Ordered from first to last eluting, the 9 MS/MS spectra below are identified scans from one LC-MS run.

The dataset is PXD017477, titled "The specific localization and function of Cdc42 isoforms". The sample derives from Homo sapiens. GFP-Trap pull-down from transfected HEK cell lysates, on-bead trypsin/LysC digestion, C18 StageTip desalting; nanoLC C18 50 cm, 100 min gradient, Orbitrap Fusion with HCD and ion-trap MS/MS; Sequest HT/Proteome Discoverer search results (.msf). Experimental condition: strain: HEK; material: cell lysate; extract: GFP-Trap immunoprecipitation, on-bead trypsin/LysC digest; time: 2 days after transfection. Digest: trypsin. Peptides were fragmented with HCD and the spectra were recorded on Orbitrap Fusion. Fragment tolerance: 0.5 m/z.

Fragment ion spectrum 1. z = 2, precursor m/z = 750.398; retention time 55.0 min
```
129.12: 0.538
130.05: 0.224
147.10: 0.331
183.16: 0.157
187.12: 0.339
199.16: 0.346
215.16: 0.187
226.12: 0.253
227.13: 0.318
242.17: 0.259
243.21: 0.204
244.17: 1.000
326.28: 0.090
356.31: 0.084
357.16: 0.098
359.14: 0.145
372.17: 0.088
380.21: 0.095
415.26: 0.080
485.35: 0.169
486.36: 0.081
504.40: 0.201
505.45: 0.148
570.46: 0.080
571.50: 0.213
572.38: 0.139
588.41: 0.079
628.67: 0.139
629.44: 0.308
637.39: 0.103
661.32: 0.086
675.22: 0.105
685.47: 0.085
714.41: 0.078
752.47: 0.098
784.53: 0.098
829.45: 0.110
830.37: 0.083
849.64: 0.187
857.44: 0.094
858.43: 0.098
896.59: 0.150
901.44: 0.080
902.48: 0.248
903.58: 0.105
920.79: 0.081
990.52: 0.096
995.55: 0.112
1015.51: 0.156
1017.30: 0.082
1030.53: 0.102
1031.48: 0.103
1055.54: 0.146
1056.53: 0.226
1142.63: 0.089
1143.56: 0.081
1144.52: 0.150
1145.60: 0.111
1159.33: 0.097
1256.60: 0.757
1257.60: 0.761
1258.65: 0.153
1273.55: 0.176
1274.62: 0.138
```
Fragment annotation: y1 147.10 | y2 244.17 | y3 359.14 | y6 685.47 | y8 902.48 | y9 1015.51 | y10 1144.52 | y11 1273.55 | y11++ 637.39 | b2 227.13 | b3 356.31 | b4 485.35 | b11 1256.60 | y1-H2O 129.12 | y2-H2O 226.12 | a2 199.16 | y8 13C 903.58 | y10 13C 1145.60 | y11 13C 1274.62
Sequence: LLEEICNLGRDPK (90%)

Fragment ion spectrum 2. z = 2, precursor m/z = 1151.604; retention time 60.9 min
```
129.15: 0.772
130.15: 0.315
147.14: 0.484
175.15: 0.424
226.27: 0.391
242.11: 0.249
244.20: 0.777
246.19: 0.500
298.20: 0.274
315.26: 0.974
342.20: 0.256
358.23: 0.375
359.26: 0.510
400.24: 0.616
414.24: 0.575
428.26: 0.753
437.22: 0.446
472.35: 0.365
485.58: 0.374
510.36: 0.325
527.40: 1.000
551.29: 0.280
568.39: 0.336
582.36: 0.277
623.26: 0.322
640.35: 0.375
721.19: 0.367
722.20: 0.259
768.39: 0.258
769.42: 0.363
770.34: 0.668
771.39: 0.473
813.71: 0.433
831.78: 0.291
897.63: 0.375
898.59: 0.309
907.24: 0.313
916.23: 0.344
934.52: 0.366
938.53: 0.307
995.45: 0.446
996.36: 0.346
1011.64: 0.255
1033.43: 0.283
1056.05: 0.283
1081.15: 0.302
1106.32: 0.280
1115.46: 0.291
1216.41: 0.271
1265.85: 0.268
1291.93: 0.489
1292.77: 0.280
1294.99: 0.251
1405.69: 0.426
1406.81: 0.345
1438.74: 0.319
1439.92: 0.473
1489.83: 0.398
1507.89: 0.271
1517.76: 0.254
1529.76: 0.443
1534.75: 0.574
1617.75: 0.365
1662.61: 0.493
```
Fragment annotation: y1 147.14 | y2 246.19 | y3 359.26 | y4 472.35 | y13 1405.69 | y14 1534.75 | y15++ 831.78 | b3 315.26 | b4 428.26 | b5 527.40 | b6 640.35 | b8 897.63 | b9 1011.64 | y1-H2O 129.15 | y3-NH3 342.20 | y14-NH3 1517.76 | b3-NH3 298.20 | b5-NH3 510.36 | a4 400.24 | y13 13C 1406.81
Sequence: LSNIVLKENGTGNMDEDLLVK (99%)
Theoretical neutral mass: 2301.1886 Da
Cleavages seen: 11 of 20
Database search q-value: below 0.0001

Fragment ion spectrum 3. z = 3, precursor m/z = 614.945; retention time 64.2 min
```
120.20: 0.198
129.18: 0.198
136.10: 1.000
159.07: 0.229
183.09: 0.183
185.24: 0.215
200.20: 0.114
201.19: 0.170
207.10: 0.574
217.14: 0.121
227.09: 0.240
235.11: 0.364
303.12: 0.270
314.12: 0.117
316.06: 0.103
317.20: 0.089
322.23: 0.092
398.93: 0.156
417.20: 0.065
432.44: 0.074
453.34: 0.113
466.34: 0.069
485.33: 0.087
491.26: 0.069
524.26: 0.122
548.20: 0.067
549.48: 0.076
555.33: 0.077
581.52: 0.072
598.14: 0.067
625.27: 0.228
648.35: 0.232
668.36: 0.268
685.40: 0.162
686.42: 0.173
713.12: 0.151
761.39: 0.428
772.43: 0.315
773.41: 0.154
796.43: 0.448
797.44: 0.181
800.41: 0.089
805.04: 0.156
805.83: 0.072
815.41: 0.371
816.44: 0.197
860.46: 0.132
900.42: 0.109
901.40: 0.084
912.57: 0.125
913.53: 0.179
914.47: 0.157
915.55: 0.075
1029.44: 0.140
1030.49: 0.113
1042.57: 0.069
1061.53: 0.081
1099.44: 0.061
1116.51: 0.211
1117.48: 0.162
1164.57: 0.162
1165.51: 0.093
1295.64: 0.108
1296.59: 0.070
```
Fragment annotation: y3 466.34 | y4 581.52 | y5 668.36 | y6 815.41 | y8 1061.53 | y9 1164.57 | y10 1295.64 | y10++ 648.35 | y11++ 713.12 | y12++ 761.39 | y13++ 805.04 | b2 235.11 | b3 322.23 | b5 548.20 | y1-H2O 129.18 | b2-H2O 217.14 | a2 207.10 | imm. F 120.20 | imm. Y 136.10 | y6 13C 816.44 | y9 13C 1165.51 | y10 13C 1296.59
Sequence: YASPEMCFVFSDRYK (90%)

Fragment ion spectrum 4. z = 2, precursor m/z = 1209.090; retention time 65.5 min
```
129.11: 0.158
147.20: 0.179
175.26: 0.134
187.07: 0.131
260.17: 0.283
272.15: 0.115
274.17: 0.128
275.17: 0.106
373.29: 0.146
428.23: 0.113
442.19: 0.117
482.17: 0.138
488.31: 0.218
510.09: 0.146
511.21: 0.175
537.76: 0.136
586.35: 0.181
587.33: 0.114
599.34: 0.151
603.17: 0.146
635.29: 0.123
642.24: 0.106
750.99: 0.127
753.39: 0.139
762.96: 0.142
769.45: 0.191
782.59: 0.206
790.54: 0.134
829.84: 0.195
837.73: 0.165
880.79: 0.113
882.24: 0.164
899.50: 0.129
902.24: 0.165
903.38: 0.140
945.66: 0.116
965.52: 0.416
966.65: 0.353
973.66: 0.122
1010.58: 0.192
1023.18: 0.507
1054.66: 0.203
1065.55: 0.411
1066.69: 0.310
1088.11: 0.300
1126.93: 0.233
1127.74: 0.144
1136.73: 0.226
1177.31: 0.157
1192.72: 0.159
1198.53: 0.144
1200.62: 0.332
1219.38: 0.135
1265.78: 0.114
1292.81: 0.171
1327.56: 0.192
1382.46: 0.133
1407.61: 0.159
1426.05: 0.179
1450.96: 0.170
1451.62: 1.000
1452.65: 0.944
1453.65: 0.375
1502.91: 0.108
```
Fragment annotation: y2 260.17 | y4 488.31 | y5 603.17 | y8 973.66 | y11 1292.81 | y12 1407.61 | b2 175.26 | b3 274.17 | b5 510.09 | b8 769.45 | b10 1010.58 | b18++ 965.52 | y1-H2O 129.11 | y5-NH3 586.35 | y1 or a2 147.20 | b4 or y3 373.29 | y18++ or b19++ 1023.18
Sequence: ACVVHGSDLKDMTSEQLDDILK (90%)

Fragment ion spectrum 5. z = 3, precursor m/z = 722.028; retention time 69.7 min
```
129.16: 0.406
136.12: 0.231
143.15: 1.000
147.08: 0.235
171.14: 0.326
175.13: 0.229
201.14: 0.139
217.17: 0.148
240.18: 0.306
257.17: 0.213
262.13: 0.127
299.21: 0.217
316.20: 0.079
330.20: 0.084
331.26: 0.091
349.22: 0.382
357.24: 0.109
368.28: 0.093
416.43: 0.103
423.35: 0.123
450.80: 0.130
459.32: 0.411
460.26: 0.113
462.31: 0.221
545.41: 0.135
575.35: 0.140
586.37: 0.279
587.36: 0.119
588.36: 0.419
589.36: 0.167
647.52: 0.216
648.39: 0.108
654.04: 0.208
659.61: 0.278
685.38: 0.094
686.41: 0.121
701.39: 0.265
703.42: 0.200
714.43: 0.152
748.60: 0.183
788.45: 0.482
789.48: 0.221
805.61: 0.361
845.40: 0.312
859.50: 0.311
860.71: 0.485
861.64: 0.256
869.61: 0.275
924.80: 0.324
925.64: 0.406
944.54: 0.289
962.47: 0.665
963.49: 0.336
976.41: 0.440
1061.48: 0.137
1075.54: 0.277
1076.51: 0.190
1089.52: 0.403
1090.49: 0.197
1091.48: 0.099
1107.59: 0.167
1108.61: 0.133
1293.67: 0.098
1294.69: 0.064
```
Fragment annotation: y1 175.13 | y4 459.32 | y5 588.36 | y6 701.39 | y7 788.45 | y8 859.50 | y9 962.47 | y10 1075.54 | y16++ 860.71 | b8 845.40 | b8++ 423.35 | b9 976.41 | b10 1089.52 | b10++ 545.41 | y9-H2O 944.54 | y4 13C 460.26 | y5 13C 589.36 | y7 13C 789.48 | y9 13C 963.49 | y10 13C 1076.51 | b10 13C 1090.49
Sequence: MRGVESQGMLLCASIEGINR (90%)

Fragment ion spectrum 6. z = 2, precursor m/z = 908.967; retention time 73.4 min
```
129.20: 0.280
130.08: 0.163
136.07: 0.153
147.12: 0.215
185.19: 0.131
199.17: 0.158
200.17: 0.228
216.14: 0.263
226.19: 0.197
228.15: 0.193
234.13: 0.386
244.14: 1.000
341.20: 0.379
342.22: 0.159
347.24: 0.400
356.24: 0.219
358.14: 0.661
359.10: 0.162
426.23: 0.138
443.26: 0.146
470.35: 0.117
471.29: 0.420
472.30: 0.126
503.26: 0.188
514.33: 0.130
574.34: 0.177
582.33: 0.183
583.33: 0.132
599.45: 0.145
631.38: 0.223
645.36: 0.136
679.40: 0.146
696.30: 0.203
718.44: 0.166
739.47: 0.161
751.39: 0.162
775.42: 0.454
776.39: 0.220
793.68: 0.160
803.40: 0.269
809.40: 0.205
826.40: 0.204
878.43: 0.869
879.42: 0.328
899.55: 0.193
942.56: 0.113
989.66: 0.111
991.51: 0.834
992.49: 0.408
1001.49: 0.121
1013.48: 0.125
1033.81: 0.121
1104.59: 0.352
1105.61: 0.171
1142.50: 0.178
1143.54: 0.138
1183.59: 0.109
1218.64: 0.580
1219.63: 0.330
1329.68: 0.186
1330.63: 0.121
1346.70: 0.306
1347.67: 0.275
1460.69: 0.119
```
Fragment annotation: y1 147.12 | y2 234.13 | y3 347.24 | y5 503.26 | y6 574.34 | y7 631.38 | y8 718.44 | y9 775.42 | y10 878.43 | y11 991.51 | y12 1104.59 | y13 1218.64 | y14 1346.70 | b2 244.14 | b3 358.14 | b4 471.29 | b7 826.40 | y14-NH3 1329.68 | b2-H2O 226.19 | b3-NH3 341.20 | b5-NH3 582.33 | b6-NH3 696.30 | b7-NH3 809.40 | a4 443.26 | a2 or y2-H2O 216.14 | b3 13C 359.10 | b4 13C 472.30 | y9 13C 776.39 | y10 13C 879.42 | y11 13C 992.49 | y12 13C 1105.61 | y13 13C 1219.63 | y14-NH3 13C 1330.63 | y14 13C 1347.67
Sequence: NENLQNLLCGSGAGVISK (90%)

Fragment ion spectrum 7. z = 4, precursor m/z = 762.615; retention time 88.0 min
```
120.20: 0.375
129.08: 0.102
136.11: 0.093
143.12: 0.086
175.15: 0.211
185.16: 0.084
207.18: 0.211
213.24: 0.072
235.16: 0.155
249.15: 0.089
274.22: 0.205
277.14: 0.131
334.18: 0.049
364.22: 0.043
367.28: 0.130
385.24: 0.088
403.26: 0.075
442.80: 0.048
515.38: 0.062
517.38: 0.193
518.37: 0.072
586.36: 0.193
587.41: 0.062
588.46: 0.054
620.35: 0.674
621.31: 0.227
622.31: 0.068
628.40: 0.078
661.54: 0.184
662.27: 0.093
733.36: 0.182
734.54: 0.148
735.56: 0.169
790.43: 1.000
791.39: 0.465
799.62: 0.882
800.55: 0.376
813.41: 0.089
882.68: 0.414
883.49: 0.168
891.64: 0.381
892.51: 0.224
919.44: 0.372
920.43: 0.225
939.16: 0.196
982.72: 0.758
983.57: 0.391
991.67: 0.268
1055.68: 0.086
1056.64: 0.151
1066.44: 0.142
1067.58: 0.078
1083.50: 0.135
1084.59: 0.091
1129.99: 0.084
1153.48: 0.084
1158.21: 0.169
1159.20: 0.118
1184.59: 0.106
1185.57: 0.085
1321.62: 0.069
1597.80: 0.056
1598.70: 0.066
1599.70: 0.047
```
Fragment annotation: y1 175.15 | y2 274.22 | y3 403.26 | y4 517.38 | y5 620.35 | y6 733.36 | y6++ 367.28 | y7 790.43 | y8 919.44 | y9 1066.44 | y10 1153.48 | y21+++ 813.41 | b2 235.16 | b9 1083.50 | b10 1184.59 | b11 1321.62 | b13 1597.80 | b13++ 799.62 | b15++ 891.64 | b17++ 991.67 | b19++ 1129.99 | b20++ 1158.21 | y3-H2O 385.24 | a2 207.18 | b11++ or b17+++ 661.54 | b23+++ or b15-H2O++ 882.68 | b17-H2O++ or y17++ 982.72 | imm. F 120.20 | imm. Y 136.11 | y4 13C 518.37 | y5 13C 621.31 | y7 13C 791.39 | y8 13C 920.43 | y9 13C 1067.58 | b9 13C 1084.59 | b10 13C 1185.57 | b13 13C 1598.70
Sequence: AYYRGDIMITHFEPSISFEGLCNEVR (90%)

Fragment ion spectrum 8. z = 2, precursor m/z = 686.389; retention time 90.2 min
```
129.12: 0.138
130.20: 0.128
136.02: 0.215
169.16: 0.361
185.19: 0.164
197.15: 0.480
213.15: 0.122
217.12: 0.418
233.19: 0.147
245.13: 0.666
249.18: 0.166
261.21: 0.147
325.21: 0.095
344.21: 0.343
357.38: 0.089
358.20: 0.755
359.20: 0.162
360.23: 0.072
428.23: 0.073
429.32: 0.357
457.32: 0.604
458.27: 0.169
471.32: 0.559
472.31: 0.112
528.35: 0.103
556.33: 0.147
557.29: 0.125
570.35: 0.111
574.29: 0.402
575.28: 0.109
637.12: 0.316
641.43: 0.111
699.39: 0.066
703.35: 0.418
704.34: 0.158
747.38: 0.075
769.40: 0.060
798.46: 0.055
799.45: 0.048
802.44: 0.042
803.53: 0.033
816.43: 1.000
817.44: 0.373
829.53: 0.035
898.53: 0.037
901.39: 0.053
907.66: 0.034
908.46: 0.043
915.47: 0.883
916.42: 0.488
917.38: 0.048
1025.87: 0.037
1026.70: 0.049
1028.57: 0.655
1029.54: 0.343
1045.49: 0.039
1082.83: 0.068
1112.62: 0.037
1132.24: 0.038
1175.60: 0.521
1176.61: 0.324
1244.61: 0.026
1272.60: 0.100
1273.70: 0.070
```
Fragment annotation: y4 471.32 | y5 574.29 | y6 703.35 | y7 816.43 | y8 915.47 | y9 1028.57 | y10 1175.60 | y11 1272.60 | y11++ 637.12 | b2 197.15 | b3 344.21 | b4 457.32 | b5 556.33 | b8 901.39 | b10 1112.62 | y1-H2O 129.12 | y8-NH3 898.53 | a2 169.16 | a4 429.32 | a5 528.35 | a6 641.43 | y4 13C 472.31 | y5 13C 575.28 | y6 13C 704.34 | y7 13C 817.44 | y8 13C 916.42 | y9 13C 1029.54 | y10 13C 1176.61 | y11 13C 1273.70
Sequence: VPFLVLECPNLK (90%)

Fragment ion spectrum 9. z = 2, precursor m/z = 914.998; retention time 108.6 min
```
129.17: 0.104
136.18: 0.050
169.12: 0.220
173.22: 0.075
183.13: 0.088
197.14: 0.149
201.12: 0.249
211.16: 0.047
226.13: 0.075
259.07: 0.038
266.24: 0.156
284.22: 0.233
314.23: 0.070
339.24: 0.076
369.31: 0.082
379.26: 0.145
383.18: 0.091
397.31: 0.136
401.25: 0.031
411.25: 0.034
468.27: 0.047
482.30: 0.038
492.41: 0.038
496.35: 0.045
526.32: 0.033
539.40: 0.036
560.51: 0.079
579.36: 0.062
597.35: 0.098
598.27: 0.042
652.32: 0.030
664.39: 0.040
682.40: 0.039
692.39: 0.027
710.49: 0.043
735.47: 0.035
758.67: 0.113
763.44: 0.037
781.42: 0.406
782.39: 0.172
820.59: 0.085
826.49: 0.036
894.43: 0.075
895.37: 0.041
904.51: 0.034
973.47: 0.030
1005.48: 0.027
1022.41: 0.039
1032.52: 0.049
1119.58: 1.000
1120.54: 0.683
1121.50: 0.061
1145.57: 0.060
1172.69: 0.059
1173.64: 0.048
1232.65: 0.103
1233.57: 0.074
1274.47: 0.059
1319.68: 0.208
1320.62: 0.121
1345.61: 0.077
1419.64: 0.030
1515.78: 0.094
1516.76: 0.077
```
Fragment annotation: y4 468.27 | y7 781.42 | y8 894.43 | y9 1022.41 | y10 1119.58 | y10++ 560.51 | y11 1232.65 | y12 1319.68 | y14 1515.78 | y14++ 758.67 | b2 201.12 | b3 314.23 | b4 411.25 | b6 597.35 | b7 710.49 | b11 1145.57 | y1-H2O 129.17 | y7-H2O 763.44 | y9-NH3 1005.48 | b2-H2O 183.13 | b5-H2O 492.41 | b6-H2O 579.36 | b7-H2O 692.39 | a2 173.22 | a4 383.18 | a5 482.30 | a7 682.40 | b6 13C 598.27 | y7 13C 782.39 | y8 13C 895.37 | y10 13C 1120.54 | y11 13C 1233.57 | y12 13C 1320.62 | y14 13C 1516.76
Sequence: EALPVSLPQIPCLSSFK (90%)